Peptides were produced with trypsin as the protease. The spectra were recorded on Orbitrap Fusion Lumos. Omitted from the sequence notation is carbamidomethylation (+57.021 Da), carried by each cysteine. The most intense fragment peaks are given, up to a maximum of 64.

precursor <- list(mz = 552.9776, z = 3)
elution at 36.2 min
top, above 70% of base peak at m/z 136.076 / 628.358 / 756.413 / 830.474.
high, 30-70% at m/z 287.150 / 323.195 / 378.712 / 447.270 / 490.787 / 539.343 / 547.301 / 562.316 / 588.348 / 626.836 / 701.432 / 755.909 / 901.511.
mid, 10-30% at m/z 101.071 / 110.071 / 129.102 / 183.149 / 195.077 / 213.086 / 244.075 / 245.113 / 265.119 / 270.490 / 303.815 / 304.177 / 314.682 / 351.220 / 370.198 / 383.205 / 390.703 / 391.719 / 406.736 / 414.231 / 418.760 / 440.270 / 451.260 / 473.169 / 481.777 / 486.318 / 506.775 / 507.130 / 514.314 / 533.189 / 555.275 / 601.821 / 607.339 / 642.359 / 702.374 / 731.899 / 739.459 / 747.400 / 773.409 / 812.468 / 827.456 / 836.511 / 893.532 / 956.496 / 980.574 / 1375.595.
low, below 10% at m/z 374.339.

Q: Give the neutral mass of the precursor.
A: Multiplying (m/z − 1.00728) by 3 gives a neutral mass of 1655.911 Da.

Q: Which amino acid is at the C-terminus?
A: Lysine, symbol K.

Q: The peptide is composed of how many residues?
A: It contains 14 residues.

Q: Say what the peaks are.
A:
588.348	y5+
701.432	y6+ +I
351.220	y6++
830.474	y7+ +E
901.511	y8+ +A
451.260	y8++
304.177	b2+ +FR
514.314	b4+ +PL
628.358	b5+ +N
314.682	b5++
756.413	b6+ +Q
378.712	b6++
827.456	b7+ +A
414.231	b7++
956.496	b8+ +E
755.909	b13++
129.102	y1-H2O+
245.113	y2-NH3+
812.468	y7-H2O+
406.736	y7-H2O++
506.775	y9-NH3++
287.150	b2-NH3+
370.198	b6-NH3++
747.400	b13-NH3++
486.318	a4+
547.301	precursor-NH3+++
101.071	immonium Q

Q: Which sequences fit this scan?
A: FRPLNQAEILRGDK
Confidence: 99%

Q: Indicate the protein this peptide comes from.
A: Kinesin heavy chain isoform 5A (KIF5A, Q12840), residues 16 to 29.

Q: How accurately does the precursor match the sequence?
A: The theoretical m/z is 552.9775, which gives an error of +0.1 ppm.